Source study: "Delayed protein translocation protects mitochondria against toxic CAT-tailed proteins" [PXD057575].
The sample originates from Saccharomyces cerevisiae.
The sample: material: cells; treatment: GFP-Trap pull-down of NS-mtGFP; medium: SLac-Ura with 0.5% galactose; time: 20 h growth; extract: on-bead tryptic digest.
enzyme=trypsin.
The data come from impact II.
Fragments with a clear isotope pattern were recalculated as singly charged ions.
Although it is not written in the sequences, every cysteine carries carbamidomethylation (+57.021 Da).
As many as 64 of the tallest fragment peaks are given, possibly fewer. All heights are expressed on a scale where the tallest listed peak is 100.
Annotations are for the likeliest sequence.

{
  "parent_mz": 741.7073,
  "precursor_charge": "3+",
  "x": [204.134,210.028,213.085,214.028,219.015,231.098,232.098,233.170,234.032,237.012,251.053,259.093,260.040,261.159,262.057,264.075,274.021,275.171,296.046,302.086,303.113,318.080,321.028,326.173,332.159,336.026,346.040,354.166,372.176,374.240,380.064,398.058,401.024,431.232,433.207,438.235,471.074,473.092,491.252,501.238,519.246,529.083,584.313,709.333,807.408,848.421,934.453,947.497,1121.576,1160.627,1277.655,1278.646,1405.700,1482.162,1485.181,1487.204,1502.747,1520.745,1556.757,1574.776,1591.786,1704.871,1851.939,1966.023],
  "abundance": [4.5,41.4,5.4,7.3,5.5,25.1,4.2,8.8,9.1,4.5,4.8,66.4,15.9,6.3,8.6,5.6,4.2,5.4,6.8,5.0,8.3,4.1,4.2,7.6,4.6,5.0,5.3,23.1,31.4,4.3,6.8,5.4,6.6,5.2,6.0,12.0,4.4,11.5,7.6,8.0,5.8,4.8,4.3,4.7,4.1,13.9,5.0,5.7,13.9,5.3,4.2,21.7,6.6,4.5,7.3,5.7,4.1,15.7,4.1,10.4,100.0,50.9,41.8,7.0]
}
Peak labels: y15 (1591.786), b2 (259.093), y16 (1704.871), y17 (1851.939), b3 (372.176), a2 (231.098), b3-18 (354.166), y14 (1520.745), y10 (1121.576), y4 (438.235), b4-18 (501.238), a4 (491.252), IF internal (261.159), b4 (519.246), y3 (275.171), y2 (204.134), y12 (1277.655), y14-18 (1502.747)
Suggested sequence: EEIFIANEGVHTGQFIYAGK (0.99)
Modified residues: none | Calculated monoisotopic mass: 2222.1008 Da | Share of listed intensity explained: 56% | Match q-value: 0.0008 | Protein: Large ribosomal subunit protein uL2B (RPL2B, P0CX46) | Protein positions: 73-92 | Taxon: Saccharomyces cerevisiae